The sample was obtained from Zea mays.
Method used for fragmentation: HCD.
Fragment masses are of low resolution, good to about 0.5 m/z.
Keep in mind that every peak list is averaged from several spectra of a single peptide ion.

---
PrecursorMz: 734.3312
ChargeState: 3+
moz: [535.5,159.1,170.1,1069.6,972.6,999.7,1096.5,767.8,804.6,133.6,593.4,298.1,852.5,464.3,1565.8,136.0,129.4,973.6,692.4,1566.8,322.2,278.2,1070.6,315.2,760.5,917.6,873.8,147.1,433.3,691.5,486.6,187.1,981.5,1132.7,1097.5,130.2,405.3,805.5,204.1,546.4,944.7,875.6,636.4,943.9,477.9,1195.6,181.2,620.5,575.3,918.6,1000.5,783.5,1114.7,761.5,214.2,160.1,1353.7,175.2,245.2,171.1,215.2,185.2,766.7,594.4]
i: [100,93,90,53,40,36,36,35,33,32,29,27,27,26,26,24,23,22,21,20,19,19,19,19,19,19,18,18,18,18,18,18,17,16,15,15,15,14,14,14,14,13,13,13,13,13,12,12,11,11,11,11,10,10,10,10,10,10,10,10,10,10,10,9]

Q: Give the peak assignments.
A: y1 = 147.1, y2 = 278.2, y3 = 464.3, y4 = 593.4, y5 = 692.4, y6 = 852.5, y7 = 981.5, y8 = 1096.5, y9 = 1195.6, y11 = 1353.7, y13 = 1565.8, y13++ = 783.5, y16++ = 943.9, b2 = 315.2, b5 = 636.4, y4-H2O = 575.3, b2-NH3 = 298.1, immonium W = 159.1, y4 M+1 = 594.4, y8 M+1 = 1097.5, y13 M+1 = 1566.8

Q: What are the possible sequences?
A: WQLAHPDGTVDEC[+57.0215]VEWMK (near certain, 99%)

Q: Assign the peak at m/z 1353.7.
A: Peak m/z 1353.7 -> y11: the last 11 residues (GTVDECVEWMK), charge 1+.

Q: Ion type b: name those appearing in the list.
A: b2 and b5.

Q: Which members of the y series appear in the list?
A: y1, y2, y3, y4, y5, y6, y7, y8, y9, y11, y13 and y16.